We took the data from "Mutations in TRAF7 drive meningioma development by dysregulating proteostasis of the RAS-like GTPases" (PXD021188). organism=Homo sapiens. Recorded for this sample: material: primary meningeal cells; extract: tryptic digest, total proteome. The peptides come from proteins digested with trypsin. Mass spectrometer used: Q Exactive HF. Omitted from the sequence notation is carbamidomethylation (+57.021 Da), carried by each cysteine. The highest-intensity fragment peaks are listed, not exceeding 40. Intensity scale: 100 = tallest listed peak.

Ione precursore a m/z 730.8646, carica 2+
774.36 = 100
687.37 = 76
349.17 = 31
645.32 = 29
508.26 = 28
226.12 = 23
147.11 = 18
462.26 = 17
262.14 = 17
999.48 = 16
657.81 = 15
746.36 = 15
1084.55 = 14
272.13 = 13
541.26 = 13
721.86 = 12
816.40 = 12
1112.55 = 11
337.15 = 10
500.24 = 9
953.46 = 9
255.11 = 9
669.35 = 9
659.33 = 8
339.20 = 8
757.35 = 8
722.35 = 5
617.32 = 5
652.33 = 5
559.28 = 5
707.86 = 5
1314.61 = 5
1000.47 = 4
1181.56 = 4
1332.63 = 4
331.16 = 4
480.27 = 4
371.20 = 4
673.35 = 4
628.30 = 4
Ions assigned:
147.11,y1 +K
262.14,y2 +D
349.17,y3 +S
462.26,y4 +L
687.37,y6 +PQ
816.40,y7 +E
953.46,y8 +H
673.35,y11++ +RVH
272.13,b2 +DR
371.20,b3 +V
508.26,b4 +H
645.32,b5 +H
774.36,b6 +E
999.48,b8 +PQ
500.24,b8++
1112.55,b9 +L
1314.61,b11 +SD
657.81,b11++
331.16,y3-H2O
669.35,y6-H2O
255.11,b2-NH3
628.30,b5-NH3
757.35,b6-NH3
1181.56,b10-H2O
480.27,a4
617.32,a5
746.36,a6
721.86,prec-H2O++
722.35,prec-NH3++
226.12,internal PQ
339.20,internal PQL
541.26,internal PQLSD
Possible peptides: {"DRVHHEPQLSDK": "very strong"}
Mods: none
Formula: C61H97N21O21
Intensity explained: 91%
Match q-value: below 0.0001
From protein: Calumenin (CALU, O43852)
Position in protein: 26-37
Organism: Homo sapiens